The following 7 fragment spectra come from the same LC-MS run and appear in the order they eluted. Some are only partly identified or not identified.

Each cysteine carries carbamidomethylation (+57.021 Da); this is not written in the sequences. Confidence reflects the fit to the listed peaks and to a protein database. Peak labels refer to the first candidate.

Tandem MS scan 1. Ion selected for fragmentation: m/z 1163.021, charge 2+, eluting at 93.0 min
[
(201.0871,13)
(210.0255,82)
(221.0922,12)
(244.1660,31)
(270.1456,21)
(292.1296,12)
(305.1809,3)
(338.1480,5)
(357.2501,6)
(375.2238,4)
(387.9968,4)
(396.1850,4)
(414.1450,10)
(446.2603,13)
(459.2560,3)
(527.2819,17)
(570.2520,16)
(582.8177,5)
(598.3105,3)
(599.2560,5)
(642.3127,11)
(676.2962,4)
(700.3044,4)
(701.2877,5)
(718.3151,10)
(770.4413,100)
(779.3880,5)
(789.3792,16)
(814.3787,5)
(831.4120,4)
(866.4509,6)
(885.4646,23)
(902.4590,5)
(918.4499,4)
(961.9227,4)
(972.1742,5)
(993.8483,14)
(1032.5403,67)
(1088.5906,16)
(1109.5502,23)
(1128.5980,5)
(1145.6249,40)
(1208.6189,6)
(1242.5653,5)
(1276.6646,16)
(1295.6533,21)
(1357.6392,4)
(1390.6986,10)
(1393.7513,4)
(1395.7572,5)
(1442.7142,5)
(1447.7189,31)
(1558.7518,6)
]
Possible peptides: not identified

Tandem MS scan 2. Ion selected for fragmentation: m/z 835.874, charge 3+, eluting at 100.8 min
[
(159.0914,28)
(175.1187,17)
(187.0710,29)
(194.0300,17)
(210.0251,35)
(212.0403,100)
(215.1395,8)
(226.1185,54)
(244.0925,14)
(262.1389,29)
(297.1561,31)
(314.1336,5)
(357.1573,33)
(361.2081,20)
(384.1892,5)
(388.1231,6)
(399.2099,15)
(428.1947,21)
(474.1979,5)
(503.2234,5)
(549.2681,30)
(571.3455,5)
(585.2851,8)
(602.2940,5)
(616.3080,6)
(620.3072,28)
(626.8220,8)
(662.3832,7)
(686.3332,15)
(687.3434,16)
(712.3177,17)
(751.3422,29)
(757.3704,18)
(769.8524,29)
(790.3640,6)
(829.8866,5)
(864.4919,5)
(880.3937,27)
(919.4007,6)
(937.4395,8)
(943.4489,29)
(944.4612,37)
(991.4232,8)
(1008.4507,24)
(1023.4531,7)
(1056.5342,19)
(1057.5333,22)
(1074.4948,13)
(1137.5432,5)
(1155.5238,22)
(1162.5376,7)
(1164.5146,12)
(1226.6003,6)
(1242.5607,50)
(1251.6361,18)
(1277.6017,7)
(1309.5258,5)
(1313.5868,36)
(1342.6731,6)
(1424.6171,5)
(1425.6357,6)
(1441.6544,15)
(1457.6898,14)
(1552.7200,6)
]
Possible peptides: unknown

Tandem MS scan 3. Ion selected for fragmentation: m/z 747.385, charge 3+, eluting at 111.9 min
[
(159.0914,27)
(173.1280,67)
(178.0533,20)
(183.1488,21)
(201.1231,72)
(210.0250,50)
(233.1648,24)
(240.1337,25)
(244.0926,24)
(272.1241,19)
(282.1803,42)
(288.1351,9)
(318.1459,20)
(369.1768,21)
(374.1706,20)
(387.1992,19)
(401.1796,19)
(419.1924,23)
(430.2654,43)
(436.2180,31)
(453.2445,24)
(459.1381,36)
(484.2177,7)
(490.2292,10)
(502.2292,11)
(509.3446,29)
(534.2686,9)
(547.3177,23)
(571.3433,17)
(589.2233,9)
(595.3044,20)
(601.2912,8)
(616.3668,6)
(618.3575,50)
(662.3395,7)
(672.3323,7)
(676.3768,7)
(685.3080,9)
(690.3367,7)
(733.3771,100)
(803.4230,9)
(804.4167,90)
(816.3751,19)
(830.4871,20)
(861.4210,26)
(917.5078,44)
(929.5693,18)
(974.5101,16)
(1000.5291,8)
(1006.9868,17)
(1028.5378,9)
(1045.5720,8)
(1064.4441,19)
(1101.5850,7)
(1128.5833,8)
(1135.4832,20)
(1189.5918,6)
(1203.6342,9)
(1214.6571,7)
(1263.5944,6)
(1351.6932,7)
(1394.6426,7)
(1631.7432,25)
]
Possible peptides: unidentified

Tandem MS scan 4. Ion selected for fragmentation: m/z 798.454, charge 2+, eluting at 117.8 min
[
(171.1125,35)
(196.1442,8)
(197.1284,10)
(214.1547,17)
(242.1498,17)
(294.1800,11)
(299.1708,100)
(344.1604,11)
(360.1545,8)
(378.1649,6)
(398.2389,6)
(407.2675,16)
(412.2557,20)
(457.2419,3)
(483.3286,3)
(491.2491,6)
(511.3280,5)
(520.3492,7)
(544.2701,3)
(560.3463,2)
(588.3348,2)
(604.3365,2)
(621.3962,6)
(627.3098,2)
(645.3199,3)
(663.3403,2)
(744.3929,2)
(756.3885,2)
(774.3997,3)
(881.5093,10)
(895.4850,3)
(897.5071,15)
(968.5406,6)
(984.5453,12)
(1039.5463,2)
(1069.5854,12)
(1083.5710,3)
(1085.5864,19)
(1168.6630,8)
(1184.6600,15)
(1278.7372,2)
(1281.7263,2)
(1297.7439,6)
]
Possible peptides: unknown

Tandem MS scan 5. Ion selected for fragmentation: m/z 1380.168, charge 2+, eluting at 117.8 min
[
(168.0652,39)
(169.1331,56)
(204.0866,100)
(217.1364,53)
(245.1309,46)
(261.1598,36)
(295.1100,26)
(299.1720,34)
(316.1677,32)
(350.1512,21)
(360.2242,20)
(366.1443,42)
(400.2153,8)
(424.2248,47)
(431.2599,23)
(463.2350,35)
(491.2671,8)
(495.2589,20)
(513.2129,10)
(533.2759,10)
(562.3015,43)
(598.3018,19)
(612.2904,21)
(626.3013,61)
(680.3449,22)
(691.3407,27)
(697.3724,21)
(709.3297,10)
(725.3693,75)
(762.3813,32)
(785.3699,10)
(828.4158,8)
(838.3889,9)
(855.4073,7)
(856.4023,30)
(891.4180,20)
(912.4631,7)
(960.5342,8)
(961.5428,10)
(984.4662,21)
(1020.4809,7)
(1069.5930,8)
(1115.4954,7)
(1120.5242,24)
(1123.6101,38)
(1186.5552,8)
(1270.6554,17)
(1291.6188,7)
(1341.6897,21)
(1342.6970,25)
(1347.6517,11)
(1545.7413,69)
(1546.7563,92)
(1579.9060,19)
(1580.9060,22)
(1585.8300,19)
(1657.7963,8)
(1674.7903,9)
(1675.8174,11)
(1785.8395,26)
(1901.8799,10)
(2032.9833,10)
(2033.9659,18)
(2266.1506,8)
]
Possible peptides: no peptide assigned

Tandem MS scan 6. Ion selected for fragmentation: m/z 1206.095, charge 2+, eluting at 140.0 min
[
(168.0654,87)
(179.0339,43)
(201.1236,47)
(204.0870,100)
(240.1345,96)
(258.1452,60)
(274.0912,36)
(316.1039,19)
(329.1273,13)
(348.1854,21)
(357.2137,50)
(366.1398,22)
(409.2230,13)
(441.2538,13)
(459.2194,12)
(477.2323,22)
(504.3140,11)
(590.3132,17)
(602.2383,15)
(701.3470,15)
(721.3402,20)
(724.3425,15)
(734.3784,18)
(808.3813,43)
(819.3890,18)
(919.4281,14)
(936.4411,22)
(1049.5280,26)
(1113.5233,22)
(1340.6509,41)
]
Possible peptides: no peptide assigned

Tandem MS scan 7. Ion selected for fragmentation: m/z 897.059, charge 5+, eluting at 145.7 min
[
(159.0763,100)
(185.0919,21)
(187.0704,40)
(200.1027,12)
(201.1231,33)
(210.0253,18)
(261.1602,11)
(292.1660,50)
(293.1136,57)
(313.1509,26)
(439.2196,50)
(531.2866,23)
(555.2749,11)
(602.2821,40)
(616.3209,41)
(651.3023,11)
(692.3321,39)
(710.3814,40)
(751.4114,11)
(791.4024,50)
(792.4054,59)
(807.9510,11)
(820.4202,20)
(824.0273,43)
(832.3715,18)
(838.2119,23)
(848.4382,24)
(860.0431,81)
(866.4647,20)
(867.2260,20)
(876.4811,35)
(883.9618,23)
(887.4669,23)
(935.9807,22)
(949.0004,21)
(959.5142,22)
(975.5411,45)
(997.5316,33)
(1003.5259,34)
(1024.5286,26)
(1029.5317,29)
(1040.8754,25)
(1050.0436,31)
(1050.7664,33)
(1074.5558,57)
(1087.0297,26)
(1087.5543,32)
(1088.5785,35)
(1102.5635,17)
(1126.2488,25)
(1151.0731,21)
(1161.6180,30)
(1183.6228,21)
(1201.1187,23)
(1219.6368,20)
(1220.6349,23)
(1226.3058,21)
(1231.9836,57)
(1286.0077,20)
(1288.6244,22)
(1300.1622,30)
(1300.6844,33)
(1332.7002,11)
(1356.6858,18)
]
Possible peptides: unassigned

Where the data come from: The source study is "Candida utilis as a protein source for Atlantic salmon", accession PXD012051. The material is from Salmo salar. Experimental condition: material: blood plasma. The digestion used trypsin. For these measurements the instrument was Q Exactive.